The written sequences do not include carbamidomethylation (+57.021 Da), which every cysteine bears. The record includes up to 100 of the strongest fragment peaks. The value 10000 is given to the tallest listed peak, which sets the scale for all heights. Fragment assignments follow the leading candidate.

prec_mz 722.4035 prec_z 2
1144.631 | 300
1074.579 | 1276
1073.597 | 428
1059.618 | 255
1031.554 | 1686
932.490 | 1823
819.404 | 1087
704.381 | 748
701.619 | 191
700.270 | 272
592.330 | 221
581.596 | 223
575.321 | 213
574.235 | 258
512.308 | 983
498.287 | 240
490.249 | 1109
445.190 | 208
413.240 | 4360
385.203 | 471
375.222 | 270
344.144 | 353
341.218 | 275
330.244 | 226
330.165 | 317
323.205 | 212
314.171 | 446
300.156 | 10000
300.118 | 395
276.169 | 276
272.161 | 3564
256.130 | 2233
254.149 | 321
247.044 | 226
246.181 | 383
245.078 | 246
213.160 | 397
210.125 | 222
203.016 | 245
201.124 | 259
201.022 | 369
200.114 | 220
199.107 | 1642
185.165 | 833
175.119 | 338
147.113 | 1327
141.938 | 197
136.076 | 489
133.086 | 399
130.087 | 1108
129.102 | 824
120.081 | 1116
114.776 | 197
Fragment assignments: 129.102 (y1-H2O), 130.087 (y1-NH3), 147.113 (y1), 185.165 (int. IV-CO), 213.160 (int. IV), 245.078 (int. DE), 246.181 (y2), 272.161 (a3), 300.156 (b3), 330.165 (int. IDT), 344.144 (int. DEV), 375.222 (y3), 413.240 (b4), 445.190 (int. DTID), 490.249 (y4), 512.308 (b5), 704.381 (y6), 819.404 (y7), 932.490 (y8), 1031.554 (y9), 1144.631 (y10)
ID: [Formyl]-TGLIVIDTIDEVK
Est. probability: 0.85
Close rivals: n/a
Modifications: formylation on the N-terminus | Molecular formula: C64H110N14O23 | Theoretical neutral mass: 1442.7868 Da | Error: +3.9 ppm | Share of listed intensity explained: 69% | Organism: Sordaria macrospora

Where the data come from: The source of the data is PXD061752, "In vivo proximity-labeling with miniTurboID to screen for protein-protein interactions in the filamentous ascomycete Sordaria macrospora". Organism: Sordaria macrospora. Recorded for this sample: material: mycelium, biotin affinity-enriched proteins; medium: Biomalt maize medium. The digesting enzyme was trypsin. Instrument used: Q Exactive HF. These are deconvoluted peaks, so an ion of higher charge, the precursor included, can appear at its 1+ m/z.